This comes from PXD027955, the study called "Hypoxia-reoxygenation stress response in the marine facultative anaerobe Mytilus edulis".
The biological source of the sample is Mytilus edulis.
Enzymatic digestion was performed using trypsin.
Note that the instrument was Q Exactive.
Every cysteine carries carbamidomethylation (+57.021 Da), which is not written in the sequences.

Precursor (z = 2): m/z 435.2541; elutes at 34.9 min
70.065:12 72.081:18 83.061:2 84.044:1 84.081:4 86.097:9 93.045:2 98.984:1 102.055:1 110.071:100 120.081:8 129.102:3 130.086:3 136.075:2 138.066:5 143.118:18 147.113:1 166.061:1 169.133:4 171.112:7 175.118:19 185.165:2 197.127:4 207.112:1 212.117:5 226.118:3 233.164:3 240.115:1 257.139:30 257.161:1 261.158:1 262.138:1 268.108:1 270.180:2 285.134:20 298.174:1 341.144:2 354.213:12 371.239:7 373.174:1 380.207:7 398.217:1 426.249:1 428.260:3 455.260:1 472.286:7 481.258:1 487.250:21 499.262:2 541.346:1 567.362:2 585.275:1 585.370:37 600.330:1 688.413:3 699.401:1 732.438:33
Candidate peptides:
1. HFLTPVR, high
PTMs: none
Calculated mass: 868.4919 Da
Error: +2.0 ppm
Matched intensity: 77%
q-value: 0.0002
Source protein: Uncharacterized protein (MEDL_47722, A0A8S3TN38)
Peaks accounted for: 110.071 Imm-H, 585.370 y(5)+, 732.438 y(6)+, 257.139 a(2)+, 285.134 b(2)+, 175.118 y(1)+, 72.081 Imm-V, 70.065 Imm-P, 354.213 y(3)-NH3+, 86.097 Imm-L/I, 120.081 Imm-F, 380.207 b(3)-H2O+, 472.286 y(4)+, 371.239 y(3)+, 169.133 internal PV-CO, 197.127 internal PV, 233.164 internal FL-CO, 567.362 y(5)-H2O+, 499.262 b(4)+, 261.158 internal FL, 455.260 y(4)-NH3+, 426.249 p-H2O++, 257.161 y(2)-NH3+, 481.258 b(4)-H2O+, 398.217 b(3)+, 298.174 internal TPV